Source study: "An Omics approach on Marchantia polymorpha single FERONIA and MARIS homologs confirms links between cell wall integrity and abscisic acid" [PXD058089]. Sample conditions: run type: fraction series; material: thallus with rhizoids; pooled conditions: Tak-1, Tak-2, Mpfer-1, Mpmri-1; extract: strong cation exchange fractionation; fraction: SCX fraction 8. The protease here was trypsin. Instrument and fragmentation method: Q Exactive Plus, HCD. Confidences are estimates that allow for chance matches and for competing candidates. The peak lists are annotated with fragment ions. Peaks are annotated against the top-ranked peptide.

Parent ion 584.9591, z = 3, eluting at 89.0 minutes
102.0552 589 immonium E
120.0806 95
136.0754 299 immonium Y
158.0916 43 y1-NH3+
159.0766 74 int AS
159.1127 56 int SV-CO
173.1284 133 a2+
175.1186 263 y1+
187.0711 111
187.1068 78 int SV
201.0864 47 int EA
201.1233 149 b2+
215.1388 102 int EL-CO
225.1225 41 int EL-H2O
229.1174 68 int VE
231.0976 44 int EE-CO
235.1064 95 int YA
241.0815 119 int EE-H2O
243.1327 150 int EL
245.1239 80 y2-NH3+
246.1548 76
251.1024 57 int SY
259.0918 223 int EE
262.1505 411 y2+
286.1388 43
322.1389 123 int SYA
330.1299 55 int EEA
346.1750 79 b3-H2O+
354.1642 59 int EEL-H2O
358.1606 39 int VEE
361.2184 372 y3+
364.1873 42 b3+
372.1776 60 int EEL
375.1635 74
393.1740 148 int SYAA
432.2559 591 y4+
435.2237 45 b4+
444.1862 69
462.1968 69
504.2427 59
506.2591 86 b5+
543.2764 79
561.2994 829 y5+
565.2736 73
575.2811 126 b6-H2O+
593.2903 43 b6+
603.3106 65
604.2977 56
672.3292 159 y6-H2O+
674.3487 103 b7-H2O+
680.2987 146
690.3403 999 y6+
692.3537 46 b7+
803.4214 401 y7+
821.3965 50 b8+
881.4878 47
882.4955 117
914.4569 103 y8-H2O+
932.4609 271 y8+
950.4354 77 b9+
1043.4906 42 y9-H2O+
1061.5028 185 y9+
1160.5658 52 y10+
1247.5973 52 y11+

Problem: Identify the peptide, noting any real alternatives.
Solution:
  ISYAASVEELEEAVSR (high)

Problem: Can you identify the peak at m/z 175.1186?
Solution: m/z 175.1186 is due to y1+, that is, the last residue (R), charge 1+.

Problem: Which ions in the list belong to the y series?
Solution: y1, y2, y3, y4, y5, y6, y7, y8, y9, y10 and y11.

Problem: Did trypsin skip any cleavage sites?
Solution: No.

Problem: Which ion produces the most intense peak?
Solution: mz=690.3403; ion=y6+; description=the last 6 residues (EEAVSR), charge 1+